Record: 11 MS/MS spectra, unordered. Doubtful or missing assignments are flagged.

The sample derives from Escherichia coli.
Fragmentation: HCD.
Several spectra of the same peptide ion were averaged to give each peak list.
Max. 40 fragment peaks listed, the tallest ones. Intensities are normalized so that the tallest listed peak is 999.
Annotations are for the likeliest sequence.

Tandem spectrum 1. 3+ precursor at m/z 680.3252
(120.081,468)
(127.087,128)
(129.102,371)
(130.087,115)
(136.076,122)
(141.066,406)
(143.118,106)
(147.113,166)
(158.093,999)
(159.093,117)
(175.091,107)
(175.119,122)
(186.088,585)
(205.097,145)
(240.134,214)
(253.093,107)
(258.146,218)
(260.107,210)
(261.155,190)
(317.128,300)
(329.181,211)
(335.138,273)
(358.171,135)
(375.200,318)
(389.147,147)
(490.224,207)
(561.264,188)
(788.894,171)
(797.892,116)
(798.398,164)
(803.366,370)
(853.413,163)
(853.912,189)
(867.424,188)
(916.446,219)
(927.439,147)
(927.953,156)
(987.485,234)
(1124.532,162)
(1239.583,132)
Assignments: 129.102 y1-H2O; 130.087 y1-NH3; 147.113 y1; 158.093 a2; 159.093 a2 isotope; 186.088 b2; 253.093 int DH; 260.107 int MQ; 261.155 y2; 317.128 b3; 358.171 y3-NH3; 375.200 y3; 389.147 int MQE; 490.224 y4; 561.264 y5; 788.894 y14-H2O^2; 797.892 y14^2; 798.398 y14^2 isotope; 803.366 y7; 853.413 y15-NH3^2; 853.912 y15-NH3^2 isotope; 916.446 y8; 927.439 y16^2; 927.953 y16^2 isotope; 987.485 y9; 1124.532 y10; 1239.583 y11
Match: NAMQELIDHAINQADNNK
How sure: 0.99
Calculated mass: 2037.9538 Da

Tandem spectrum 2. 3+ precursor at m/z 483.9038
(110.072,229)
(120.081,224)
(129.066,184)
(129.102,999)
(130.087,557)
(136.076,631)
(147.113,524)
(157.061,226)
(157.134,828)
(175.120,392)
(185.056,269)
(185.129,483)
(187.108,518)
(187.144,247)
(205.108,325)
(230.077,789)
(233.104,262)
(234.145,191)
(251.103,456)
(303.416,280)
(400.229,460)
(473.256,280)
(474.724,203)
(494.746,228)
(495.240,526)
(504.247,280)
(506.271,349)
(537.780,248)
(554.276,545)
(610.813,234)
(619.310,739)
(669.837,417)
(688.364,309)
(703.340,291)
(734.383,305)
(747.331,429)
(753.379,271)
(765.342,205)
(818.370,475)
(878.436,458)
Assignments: 129.102 y1-H2O; 130.087 y1-NH3; 147.113 y1; 230.077 b2; 234.145 y2; 494.746 y9-H2O^2; 495.240 y9-NH3^2; 554.276 y10^2; 610.813 y11^2; 734.383 y6; 878.436 y8
Match: NN[Deamidated]ITQGSGKEWSK
How sure: 0.60
Other contenders: N[Deamidated]NITQGSGKEWSK (0.35)
Localization is not certain.

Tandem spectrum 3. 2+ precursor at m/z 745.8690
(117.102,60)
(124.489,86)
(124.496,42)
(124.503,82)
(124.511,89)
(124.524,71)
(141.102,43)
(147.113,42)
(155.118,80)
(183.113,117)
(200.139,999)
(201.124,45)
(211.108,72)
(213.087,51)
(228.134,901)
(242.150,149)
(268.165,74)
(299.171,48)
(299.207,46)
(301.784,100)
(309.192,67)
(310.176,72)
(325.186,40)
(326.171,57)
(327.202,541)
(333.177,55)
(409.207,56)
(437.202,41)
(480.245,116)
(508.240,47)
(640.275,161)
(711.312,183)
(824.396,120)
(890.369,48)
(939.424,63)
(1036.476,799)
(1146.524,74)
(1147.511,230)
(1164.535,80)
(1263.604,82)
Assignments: 147.113 y1; 200.139 a2; 211.108 b2-NH3; 213.087 int PD; 228.134 b2; 299.207 a3; 309.192 b3-H2O; 310.176 b3-NH3; 325.186 int VQP; 326.171 int PDI; 327.202 b3; 333.177 y3; 480.245 y4; 640.275 y5; 711.312 y6; 824.396 y7; 939.424 y8; 1036.476 y9; 1146.524 y10-H2O; 1147.511 y10-NH3; 1164.535 y10; 1263.604 y11
Match: NLVQPDIAC[Carbamidomethyl]FGEK
How sure: 0.99
Calculated mass: 1489.7235 Da
Species: Escherichia coli

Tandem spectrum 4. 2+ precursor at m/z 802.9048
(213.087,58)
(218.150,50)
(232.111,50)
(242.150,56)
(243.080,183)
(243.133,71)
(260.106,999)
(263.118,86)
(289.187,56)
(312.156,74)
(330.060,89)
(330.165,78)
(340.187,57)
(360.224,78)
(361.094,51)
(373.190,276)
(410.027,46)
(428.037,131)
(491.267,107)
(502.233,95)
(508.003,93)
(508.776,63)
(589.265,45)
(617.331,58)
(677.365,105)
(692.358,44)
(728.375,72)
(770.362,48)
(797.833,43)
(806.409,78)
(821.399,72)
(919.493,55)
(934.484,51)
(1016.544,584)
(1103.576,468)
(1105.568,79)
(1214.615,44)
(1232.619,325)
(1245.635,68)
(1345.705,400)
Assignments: 218.150 y2; 232.111 a2; 242.150 int QL; 243.080 b2-NH3; 243.133 int LE; 260.106 b2; 289.187 y3; 312.156 int LES-H2O; 330.165 int LES; 340.187 int PLE; 360.224 y4; 373.190 b3; 491.267 y5; 502.233 b4; 508.776 y10^2; 589.265 b5; 677.365 y7; 728.375 y14-H2O^2; 806.409 y8; 919.493 y9; 1016.544 y10; 1103.576 y11; 1214.615 y12-H2O; 1232.619 y12; 1345.705 y13
Match: MQLESPLESVMAAAK
How sure: 0.99
Calculated mass: 1603.7950 Da
Species: Escherichia coli

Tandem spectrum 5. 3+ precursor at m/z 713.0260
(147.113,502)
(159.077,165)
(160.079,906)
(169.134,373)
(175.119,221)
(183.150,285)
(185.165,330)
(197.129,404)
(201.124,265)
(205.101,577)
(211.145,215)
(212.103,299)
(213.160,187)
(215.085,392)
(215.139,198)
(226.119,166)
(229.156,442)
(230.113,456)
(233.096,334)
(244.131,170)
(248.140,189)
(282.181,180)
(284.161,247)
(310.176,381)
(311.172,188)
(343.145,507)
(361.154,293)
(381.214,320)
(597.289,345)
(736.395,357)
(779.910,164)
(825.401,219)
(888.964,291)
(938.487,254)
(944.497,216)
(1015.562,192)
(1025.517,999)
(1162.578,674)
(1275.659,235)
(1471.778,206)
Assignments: 147.113 y1; 159.077 int AS; 169.134 int PV-CO; 185.165 int VL-CO; 197.129 int PV; 201.124 int SL; 205.101 a2; 212.103 int TQ-H2O; 213.160 int VL; 215.085 b2-H2O; 230.113 int TQ; 233.096 b2; 284.161 int SPV; 310.176 y2; 343.145 b3-H2O; 361.154 b3; 381.214 y3; 597.289 y5; 736.395 y13^2; 779.910 y14^2; 825.401 y7; 888.964 y16^2; 938.487 y8; 1025.517 y9; 1162.578 y10; 1275.659 y11; 1471.778 y13
Match: MTQFASPVLHSLLDTDAYK
How sure: 0.99
Calculated mass: 2136.0561 Da
Species: Escherichia coli

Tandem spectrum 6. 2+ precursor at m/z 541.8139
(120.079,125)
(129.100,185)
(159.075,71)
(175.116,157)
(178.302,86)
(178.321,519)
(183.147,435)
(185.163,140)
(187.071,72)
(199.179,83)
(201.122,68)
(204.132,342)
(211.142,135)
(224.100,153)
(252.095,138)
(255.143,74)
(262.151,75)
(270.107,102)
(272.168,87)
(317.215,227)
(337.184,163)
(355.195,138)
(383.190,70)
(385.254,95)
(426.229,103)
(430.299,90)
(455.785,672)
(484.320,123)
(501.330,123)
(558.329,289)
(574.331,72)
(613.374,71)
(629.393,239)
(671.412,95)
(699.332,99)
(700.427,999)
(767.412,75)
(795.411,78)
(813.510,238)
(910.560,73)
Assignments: 129.100 y1-H2O; 183.147 int PI-CO; 204.132 y2; 211.142 int PI; 252.095 b3-H2O; 270.107 b3; 317.215 y3; 355.195 a4; 383.190 b4; 430.299 y4; 455.785 y9^2; 501.330 y5; 629.393 y6; 700.427 y7; 813.510 y8; 910.560 y9
Match: N[Deamidated]GPIAQALIGK
How sure: 0.99
Calculated mass: 1081.6132 Da
Species: Escherichia coli

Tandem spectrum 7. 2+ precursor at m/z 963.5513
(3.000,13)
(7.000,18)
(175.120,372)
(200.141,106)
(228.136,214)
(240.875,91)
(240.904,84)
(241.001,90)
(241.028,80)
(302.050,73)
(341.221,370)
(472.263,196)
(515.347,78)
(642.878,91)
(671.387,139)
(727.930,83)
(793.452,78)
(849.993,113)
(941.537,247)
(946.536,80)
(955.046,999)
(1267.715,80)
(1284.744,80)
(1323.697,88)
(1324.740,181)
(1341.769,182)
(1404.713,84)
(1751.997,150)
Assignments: 175.120 y1; 200.141 a2; 228.136 b2; 341.221 b3; 472.263 b4; 515.347 y4; 642.878 y12^2; 671.387 y13^2; 727.930 y14^2; 793.452 y15^2; 849.993 y16^2; 955.046 p-NH3^2; 1267.715 y12-NH3; 1284.744 y12; 1324.740 y13-NH3; 1341.769 y13; 1751.997 b17
Match: NILMIGPTGVGKTEIARR
How sure: 0.90
Calculated mass: 1925.0881 Da
Species: Escherichia coli

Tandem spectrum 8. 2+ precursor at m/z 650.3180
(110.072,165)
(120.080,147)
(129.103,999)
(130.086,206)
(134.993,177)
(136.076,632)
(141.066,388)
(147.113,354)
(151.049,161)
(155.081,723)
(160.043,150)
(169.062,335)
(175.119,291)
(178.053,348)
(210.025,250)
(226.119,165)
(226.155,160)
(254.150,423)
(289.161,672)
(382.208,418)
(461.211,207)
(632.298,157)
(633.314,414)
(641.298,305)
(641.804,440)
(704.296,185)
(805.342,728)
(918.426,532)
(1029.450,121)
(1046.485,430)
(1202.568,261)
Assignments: 155.081 b2; 175.119 y1; 226.155 a3; 254.150 b3; 289.161 y2; 382.208 b4; 461.211 y4; 641.804 p-NH3^2; 704.296 y6; 805.342 y7; 918.426 y8; 1029.450 y9-NH3; 1046.485 y9; 1202.568 y11
Match: PGVQLTNEGDNR
How sure: 0.99
Calculated mass: 1298.6215 Da
Species: Escherichia coli

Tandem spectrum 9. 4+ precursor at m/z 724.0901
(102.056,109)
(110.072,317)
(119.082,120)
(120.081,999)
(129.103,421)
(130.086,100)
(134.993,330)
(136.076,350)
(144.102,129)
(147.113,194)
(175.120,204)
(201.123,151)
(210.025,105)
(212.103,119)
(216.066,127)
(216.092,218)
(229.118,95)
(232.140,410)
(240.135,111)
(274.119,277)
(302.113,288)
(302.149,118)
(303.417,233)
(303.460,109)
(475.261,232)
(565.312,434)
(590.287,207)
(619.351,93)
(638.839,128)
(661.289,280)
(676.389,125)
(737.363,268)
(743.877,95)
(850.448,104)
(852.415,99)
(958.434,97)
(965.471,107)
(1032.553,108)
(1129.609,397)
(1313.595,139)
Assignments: 102.056 imm. E; 110.072 imm. H; 120.081 imm. F; 175.120 y1; 232.140 y2; 274.119 a2; 302.113 b2; 475.261 y4; 590.287 y5; 737.363 y6; 850.448 y7; 958.434 b16^2
Match: N[Deamidated]WFEKESGDISNHQIEQIFDKDGR
How sure: 0.90
Calculated mass: 2892.3315 Da

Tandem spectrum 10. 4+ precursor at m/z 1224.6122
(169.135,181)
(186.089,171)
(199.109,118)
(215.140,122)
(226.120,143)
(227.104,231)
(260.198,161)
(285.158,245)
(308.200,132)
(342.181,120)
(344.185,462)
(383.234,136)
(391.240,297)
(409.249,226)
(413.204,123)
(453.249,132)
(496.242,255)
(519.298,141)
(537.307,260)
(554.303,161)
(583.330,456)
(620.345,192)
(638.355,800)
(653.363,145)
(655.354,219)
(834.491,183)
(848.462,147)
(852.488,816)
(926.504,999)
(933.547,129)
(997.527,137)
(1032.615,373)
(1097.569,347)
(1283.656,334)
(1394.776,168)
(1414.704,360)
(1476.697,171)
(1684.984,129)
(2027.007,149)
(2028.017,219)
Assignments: 186.089 b2; 260.198 y2; 285.158 b3; 342.181 b4; 383.234 int VPVS; 391.240 y3; 413.204 int PVSE; 554.303 y4; 655.354 y5; 1097.569 y9; 1283.656 y10; 1414.704 y11; 1476.697 b13; 2027.007 y17; 2028.017 y17 isotope
Match: NAVGTDLYQWDNVPKAVVEGLEGSLNVPVSETVMWTNNITYMLK
How sure: 0.90
Calculated mass: 4894.4198 Da
Species: Escherichia coli

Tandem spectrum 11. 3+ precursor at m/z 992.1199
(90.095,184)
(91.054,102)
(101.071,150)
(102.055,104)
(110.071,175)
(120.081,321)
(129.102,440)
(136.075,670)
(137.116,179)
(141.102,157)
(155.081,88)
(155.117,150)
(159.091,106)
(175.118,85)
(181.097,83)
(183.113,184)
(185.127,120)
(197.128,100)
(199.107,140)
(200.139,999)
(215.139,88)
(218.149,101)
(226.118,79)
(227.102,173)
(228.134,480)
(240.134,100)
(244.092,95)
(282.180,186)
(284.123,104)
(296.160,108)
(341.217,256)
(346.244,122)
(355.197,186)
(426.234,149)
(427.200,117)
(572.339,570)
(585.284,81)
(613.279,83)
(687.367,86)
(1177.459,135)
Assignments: 101.071 imm. Q; 102.055 imm. E; 129.102 y1-H2O; 136.075 imm. Y; 159.091 imm. W; 181.097 int PT-H2O; 199.107 int PT; 200.139 a2; 218.149 y2; 227.102 int PE; 228.134 b2; 244.092 int QD; 296.160 int PPT; 341.217 b3; 346.244 y3; 355.197 int PEK; 426.234 int PEKA; 427.200 int PPTM; 572.339 y5; 613.279 int PPTMW; 687.367 y6
Match: NLIPPTMWGYN[Deamidated]DDVQDYTYDPEKAK
How sure: 0.90
Calculated mass: 2973.3379 Da
Species: Escherichia coli